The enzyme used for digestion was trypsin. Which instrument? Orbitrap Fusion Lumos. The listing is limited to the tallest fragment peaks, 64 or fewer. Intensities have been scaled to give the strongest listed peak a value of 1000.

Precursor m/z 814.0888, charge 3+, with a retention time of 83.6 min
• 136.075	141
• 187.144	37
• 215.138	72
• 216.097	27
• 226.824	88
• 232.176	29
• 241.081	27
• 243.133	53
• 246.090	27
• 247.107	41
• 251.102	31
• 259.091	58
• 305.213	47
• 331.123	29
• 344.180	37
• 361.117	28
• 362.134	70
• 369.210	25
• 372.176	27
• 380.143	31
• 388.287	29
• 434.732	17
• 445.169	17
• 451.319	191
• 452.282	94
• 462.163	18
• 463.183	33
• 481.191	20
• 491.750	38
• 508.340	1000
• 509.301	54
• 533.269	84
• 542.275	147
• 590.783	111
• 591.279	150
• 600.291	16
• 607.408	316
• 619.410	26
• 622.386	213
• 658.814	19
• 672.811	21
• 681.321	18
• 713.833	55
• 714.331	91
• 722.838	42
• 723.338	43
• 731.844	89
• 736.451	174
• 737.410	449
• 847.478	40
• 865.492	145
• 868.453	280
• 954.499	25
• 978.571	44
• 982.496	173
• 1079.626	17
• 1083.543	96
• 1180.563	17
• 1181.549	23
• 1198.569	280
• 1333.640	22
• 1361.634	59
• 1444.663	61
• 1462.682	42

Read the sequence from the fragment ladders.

The neutral mass calculated from the precursor m/z 814.0888 and charge 3+ is 2439.245 Da.

y series (read from the C-terminus; start 19.018, water plus a proton):
y1 451.319: +432.301 = K(+304.21)
y2 508.340: +57.021 = G
y3 607.408: +99.068 = V
y4 736.451: +129.043 = E
y5 865.492: +129.041 = E
y6 978.571: +113.079 = L/I
y7 1079.626: +101.055 = T
From the final y ion to the full peptide (MH+): 1360.63 = residues left unassigned

Series: b; read from: N-terminus; start: a proton (1.007):
b1 452.282: +451.275 = F with the terminal +304.21
b2 509.301: +57.019 = G
b3 622.386: +113.085 = L/I
b4 737.410: +115.024 = D
b5 868.453: +131.043 = M
b6 982.496: +114.043 = N
b7 1083.543: +101.047 = T
b8 1198.569: +115.026 = D
b9 1361.634: +163.065 = Y
b10 1462.682: +101.048 = T

Match: [+304.2071]-FGIDMNTDYTLEEVGK[+304.2071], calculated mass 2439.249 Da. The steps do not tell L from I, so the letters chosen there are not shown by the ladders.

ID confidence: 0.99
Fragment matches:
508.340: y2
737.410: b4
607.408: y3
1198.569: b8
868.453: b5
622.386: b3
451.319: y1
736.451: y4
982.496: b6
865.492: y5
136.075: immonium Y
1083.543: b7
452.282: b1
215.138: internal TL
362.134: internal TDY-H2O
1444.663: b10-H2O
1361.634: b9
259.091: internal EE
509.301: b2
243.133: internal LE
305.213: intact tag
978.571: y6
1462.682: b10
847.478: y5-H2O
187.144: internal TL-CO
344.180: internal TLE
380.143: internal TDY
331.123: internal NTD
361.117: internal DMN
241.081: internal EE-H2O
372.176: internal LEE
216.097: internal NT
246.090: internal MN
954.499: a6
1181.549: b8-NH3
1333.640: a9
481.191: internal TDYT
462.163: internal DMNT
1180.563: b8-H2O
1079.626: y7